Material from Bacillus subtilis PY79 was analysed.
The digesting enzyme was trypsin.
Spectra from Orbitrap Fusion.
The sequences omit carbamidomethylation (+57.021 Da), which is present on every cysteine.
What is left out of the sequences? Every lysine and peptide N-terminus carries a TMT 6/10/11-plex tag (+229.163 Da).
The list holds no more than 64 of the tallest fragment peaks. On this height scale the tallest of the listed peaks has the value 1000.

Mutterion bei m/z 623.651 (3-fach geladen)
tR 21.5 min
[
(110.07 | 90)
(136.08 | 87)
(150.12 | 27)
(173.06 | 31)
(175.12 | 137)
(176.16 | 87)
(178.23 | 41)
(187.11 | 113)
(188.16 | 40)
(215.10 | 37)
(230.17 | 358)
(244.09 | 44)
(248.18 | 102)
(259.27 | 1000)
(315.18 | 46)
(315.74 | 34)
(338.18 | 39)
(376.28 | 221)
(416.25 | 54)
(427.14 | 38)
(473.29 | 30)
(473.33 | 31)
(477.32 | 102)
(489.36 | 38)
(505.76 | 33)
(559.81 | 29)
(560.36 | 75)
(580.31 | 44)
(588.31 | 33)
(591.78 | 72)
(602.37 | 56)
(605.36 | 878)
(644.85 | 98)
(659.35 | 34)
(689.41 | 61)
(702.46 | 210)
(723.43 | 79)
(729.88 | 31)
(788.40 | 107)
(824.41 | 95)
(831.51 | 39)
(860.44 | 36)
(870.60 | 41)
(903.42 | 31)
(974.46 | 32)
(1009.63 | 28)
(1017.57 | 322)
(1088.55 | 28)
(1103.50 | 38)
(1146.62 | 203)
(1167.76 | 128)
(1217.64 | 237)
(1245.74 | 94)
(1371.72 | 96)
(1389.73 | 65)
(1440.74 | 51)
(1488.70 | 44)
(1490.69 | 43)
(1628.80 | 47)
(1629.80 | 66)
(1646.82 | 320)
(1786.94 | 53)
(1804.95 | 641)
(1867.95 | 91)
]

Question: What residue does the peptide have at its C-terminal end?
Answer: Arginine, R.

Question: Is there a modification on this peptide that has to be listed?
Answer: Yes, the peptide carries oxidation on M12.

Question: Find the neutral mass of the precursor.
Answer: 1867.931 Da, from (m/z − 1.00728) × 3.

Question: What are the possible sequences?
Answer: {"KDEADEAATSAM[Oxidation]R": 0.99}

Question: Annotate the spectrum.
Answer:
  175.12 y1 +R
  702.46 b2 +KD
  416.25 b3++ +E
  1017.57 b5 +AD
  1146.62 b6 +E
  1217.64 b7 +A
  644.85 b8++ +A
  1389.73 b9 +T
  588.31 y6-CH4SO
  659.35 y7-CH4SO
  788.40 y8-CH4SO
  903.42 y9-CH4SO
  974.46 y10-CH4SO
  1103.50 y11-CH4SO
  1371.72 b9-H2O
  729.88 b10-H2O++
  230.17 intact tag

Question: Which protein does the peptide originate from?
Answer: Fructose-1,6-bisphosphatase class 2 (glpX, Q03224), residues 29 to 41.

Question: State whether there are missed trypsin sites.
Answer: Yes: after K1 (1 in all).